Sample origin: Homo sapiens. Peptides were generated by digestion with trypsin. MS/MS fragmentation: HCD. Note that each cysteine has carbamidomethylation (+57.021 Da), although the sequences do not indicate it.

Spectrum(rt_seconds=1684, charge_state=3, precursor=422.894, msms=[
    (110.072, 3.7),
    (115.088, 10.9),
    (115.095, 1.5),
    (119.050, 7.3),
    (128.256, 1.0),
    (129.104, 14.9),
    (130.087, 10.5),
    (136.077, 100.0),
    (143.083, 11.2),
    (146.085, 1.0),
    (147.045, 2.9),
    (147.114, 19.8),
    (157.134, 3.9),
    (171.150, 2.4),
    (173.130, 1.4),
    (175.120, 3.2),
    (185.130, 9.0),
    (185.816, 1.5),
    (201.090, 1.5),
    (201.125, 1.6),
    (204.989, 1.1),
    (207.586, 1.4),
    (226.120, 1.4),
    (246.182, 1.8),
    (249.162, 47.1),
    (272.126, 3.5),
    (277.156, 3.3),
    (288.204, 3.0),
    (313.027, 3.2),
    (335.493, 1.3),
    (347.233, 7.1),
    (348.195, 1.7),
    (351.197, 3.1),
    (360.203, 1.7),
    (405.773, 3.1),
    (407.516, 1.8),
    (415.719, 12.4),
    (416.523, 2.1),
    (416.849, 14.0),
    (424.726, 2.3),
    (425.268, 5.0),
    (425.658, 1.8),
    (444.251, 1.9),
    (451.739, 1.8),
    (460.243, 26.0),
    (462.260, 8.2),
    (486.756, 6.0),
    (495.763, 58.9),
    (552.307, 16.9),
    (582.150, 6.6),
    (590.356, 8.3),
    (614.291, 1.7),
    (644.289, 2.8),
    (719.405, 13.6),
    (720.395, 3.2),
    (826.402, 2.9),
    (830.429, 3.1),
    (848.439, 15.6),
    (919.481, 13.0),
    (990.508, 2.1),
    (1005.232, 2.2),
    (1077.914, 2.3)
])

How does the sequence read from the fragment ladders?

A neutral mass of 1265.660 Da follows from the precursor at m/z 422.894 with charge 3+.

y ions in order from the C-terminus, measured from water plus a proton (19.018):
y1 147.114: +128.096 = K
y2 246.182: +99.068 = V
y3 347.233: +101.051 = T
y4 462.260: +115.027 = D
y5 590.356: +128.096 = K
y6 719.405: +129.049 = E
y7 848.439: +129.034 = E
y8 919.481: +71.042 = A
y9 990.508: +71.027 = A
Beyond the last y ion, up to the whole peptide (MH+): 276.16 = a gap that fits L/I + Y (order open)

b series, read from the N-terminus, starting from a proton (1.007):
b2 277.156: +276.149 = a gap that fits L/I + Y (order open)
b3 348.195: +71.039 = A

That gives [gap 276.149]AAEEKDTVK; these steps do not settle the rest.

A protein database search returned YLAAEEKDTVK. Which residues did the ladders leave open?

276.149 = YL (calculated 276.147)
Total: 1265.650 Da calculated, 1265.660 Da from the precursor.

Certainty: 99%
Assigned peaks:
| m/z | ion |
|---|---|
| 147.114 | y1 |
| 246.182 | y2 |
| 347.233 | y3 |
| 462.260 | y4 |
| 590.356 | y5 |
| 719.405 | y6 |
| 360.203 | y6 2+ |
| 848.439 | y7 |
| 424.726 | y7 2+ |
| 919.481 | y8 |
| 460.243 | y8 2+ |
| 990.508 | y9 |
| 495.763 | y9 2+ |
| 552.307 | y10 2+ |
| 277.156 | b2 |
| 348.195 | b3 |
| 129.104 | y1-H2O |
| 130.087 | y1-NH3 |
| 444.251 | y4-H2O |
| 351.197 | y6-H2O 2+ |
| 830.429 | y7-H2O |
| 415.719 | y7-H2O 2+ |
| 486.756 | y9-H2O 2+ |
| 249.162 | a2 |
| 115.088 | internal AA-CO |
| 143.083 | internal AA |
| 157.134 | internal LA-CO |
| 173.130 | internal TV-CO |
| 185.130 | internal LA |
| 201.090 | internal AE |
| 201.125 | internal TV |
| 272.126 | internal AAE |
| 136.077 | Imm-Y |